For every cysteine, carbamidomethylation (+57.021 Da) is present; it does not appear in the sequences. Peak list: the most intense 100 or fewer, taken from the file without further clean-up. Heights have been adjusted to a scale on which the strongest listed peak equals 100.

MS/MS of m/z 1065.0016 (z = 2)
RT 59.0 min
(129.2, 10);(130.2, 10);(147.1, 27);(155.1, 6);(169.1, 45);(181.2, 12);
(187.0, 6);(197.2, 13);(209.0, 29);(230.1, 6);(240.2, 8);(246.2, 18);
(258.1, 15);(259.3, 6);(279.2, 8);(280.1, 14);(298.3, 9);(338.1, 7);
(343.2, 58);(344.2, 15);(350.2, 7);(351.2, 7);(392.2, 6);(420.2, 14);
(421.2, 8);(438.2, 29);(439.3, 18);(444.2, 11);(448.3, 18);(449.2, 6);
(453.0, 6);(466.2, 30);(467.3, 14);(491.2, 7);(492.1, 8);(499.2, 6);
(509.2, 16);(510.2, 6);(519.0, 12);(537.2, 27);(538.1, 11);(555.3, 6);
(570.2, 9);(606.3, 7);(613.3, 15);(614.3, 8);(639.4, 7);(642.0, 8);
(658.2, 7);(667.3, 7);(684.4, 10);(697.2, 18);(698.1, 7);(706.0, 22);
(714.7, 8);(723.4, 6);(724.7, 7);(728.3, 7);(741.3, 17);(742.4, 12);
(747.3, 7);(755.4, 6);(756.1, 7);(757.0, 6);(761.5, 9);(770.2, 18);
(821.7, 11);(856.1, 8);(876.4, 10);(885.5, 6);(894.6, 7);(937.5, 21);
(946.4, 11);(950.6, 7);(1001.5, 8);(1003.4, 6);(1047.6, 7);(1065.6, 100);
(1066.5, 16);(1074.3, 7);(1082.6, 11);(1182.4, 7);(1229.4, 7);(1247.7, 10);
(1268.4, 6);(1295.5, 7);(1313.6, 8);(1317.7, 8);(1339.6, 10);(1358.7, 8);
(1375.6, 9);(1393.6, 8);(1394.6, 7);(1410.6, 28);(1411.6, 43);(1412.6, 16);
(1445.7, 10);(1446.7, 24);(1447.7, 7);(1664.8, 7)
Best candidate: no peptide assigned
Precursor neutral mass: 2127.989 Da

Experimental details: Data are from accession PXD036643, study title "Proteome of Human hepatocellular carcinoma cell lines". organism=Homo sapiens. The protease used was trypsin. Spectra from Q Exactive HF, fragmentation method HCD. The fragment scans are low resolution (about ±0.5 m/z).